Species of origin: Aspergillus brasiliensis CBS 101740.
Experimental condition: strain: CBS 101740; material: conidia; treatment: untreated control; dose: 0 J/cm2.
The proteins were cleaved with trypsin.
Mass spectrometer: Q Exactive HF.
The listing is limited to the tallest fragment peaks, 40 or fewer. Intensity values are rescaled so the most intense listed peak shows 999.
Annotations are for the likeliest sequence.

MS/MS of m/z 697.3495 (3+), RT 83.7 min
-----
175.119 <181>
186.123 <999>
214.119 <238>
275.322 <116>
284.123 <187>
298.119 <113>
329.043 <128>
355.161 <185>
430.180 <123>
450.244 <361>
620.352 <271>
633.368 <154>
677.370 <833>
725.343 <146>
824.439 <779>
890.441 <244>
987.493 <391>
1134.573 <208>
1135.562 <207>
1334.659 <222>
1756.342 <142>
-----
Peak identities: 175.119 [y1], 450.244 [y4], 620.352 [y6], 677.370 [y7], 824.439 [y8], 987.493 [y9], 1134.573 [y10], 890.441 [y17(2+)], 214.119 [b2], 186.123 [a2], 284.123 [internal PGE], 355.161 [internal PGEA]
Suggested sequence: NVPGEATSSLFYFGGLGAFR
Estimated confidence: 0.90
Modified residues: none | Theoretical neutral mass: 2089.0269 Da | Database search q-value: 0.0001 | Residues the ladder does not order: N1-V2, G4-L10, G15-L16, G17-F19